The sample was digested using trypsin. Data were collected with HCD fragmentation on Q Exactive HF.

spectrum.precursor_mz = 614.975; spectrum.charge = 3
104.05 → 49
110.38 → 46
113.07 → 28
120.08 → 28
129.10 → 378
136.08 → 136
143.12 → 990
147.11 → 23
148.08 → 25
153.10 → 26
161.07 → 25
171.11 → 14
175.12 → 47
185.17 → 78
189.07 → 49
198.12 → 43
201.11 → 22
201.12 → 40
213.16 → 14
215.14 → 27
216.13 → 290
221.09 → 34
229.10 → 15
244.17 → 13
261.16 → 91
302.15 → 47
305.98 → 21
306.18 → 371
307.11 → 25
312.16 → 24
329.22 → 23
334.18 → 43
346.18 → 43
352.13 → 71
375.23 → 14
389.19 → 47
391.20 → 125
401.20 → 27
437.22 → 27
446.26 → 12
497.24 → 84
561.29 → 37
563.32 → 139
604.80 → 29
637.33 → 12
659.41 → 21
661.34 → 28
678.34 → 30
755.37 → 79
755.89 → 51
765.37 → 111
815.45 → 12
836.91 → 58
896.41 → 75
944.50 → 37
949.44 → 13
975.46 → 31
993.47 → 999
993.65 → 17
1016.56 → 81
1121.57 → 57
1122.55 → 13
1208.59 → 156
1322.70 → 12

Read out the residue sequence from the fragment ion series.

The precursor is at m/z 614.975, its charge is 3+, and its neutral mass is 1841.903 Da.

y ladder as read from the C-terminus, with water plus a proton (19.018) as the base:
y1 175.12: +156.10 = R
y? 563.32: +388.20 = residues left unassigned
y? 678.34: +115.02 = D
y? 765.37: +87.03 = S
y? 896.41: +131.04 = M
y? 993.47: +97.06 = P
y? 1121.57: +128.10 = K
y? 1208.59: +87.02 = S
MH+ minus the last y ion: 634.32 = residues left unassigned

b series, read from the N-terminus, starting from a proton (1.007):
b1 171.11: +170.10 = L/I with the terminal +57.02
b2 334.18: +163.07 = Y
b3 391.20: +57.02 = G

Between the cleavages of b 391.20 and y 1208.59, by the precursor mass: 244.13 = a gap that could be F + P, or L/I + M

Putting the steps together: [+57.0215]-LYG{244.13}SKPMSD{388.20}R. This is not a full sequence. L is written for L/I.

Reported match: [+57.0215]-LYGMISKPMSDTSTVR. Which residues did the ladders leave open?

MI accounts for the 244.13 gap (calc. 244.125).
TSTV accounts for the 388.20 gap (calc. 388.196).
Whole peptide: calculated 1841.902 Da, measured 1841.903.

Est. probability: 85%
Assigned peaks: [(175.12, "y1"), (563.32, "y5"), (678.34, "y6"), (765.37, "y7"), (896.41, "y8"), (993.47, "y9"), (497.24, "y9++"), (1121.57, "y10"), (561.29, "y10++"), (1208.59, "y11"), (604.80, "y11++"), (661.34, "y12++"), (755.37, "y14++"), (836.91, "y15++"), (171.11, "b1"), (334.18, "b2"), (391.20, "b3"), (975.46, "y9-H2O"), (143.12, "a1"), (306.18, "a2"), (161.07, "internal GM-CO"), (189.07, "internal GM"), (198.12, "internal SK-H2O"), (201.11, "internal PM-CO"), (201.12, "internal IS"), (216.13, "internal SK"), (221.09, "internal YG"), (229.10, "internal PM"), (302.15, "internal GMI"), (329.22, "internal ISK"), (352.13, "internal YGM"), (389.19, "internal GMIS"), (104.05, "imm(M)"), (136.08, "imm(Y)")]